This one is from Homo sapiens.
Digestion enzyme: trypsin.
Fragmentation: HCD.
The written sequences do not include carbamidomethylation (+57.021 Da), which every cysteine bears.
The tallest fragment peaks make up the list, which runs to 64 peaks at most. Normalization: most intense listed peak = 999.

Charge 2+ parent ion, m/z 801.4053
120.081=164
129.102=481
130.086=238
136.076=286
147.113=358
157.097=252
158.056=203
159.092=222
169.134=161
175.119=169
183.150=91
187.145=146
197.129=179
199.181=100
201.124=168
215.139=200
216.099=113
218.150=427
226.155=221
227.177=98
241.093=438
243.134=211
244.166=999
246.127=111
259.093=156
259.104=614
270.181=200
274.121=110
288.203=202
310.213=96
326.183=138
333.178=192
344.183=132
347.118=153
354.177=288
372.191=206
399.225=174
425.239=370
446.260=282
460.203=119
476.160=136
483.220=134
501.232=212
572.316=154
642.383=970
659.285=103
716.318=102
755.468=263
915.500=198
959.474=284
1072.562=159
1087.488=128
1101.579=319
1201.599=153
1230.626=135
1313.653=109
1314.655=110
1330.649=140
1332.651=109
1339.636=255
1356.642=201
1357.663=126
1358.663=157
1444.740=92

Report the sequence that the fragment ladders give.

The precursor, m/z 801.4053 with charge state 2+, has neutral mass 1600.796 Da.

y ladder from the C-terminus, baseline water + proton = 19.018:
y1 147.113: +128.095 = K
y2 218.150: +71.037 = A
y3 333.178: +115.028 = D
y4 446.260: +113.082 = L/I
y6 642.383: +196.123 = a gap that could be P + V
y7 755.468: +113.085 = L/I
y8 915.500: +160.032 = C(+57.02)
y9 1101.579: +186.079 = W
y10 1230.626: +129.047 = E
y12 1444.740: +214.114 = a gap that could be D + V, or L/I + T
Subtracting the last y ion from MH+: 157.06 = N with the terminal +43.01

b ladder as read from the N-terminus, with a proton (1.007) as the base:
b1 158.056: +157.049 = N with the terminal +43.01
b2 259.104: +101.048 = T
b3 372.191: +113.087 = L/I
b4 501.232: +129.041 = E

Together the steps give [+43.0058]-NTLEWCL<gap 196.123>LDAK, with each open stretch written as its mass. Leu and Ile weigh the same, so both are written L.

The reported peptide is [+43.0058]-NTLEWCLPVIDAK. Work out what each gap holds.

- PV: calculated 196.121, observed 196.123
Its calculated mass is 1600.792 Da, and the precursor gives 1600.796.

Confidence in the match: 99%
What each peak is:
* 147.113 = y1
* 218.150 = y2
* 333.178 = y3
* 446.260 = y4
* 642.383 = y6
* 755.468 = y7
* 915.500 = y8
* 1101.579 = y9
* 1230.626 = y10
* 1444.740 = y12
* 158.056 = b1
* 259.104 = b2
* 372.191 = b3
* 501.232 = b4
* 129.102 = y1-H2O
* 130.086 = y1-NH3
* 201.124 = y2-NH3
* 241.093 = b2-H2O
* 354.177 = b3-H2O
* 483.220 = b4-H2O
* 169.134 = internal-PV-CO
* 187.145 = internal-TL-CO
* 197.129 = internal-PV
* 215.139 = internal-TL
* 243.134 = internal-LE
* 246.127 = internal-CL-CO
* 274.121 = internal-CL
* 310.213 = internal-LPV
* 344.183 = internal-TLE
* 347.118 = internal-WC
* 399.225 = internal-VIDA
* 425.239 = internal-PVID
* 460.203 = internal-WCL
* 476.160 = internal-EWC
* 159.092 = imm W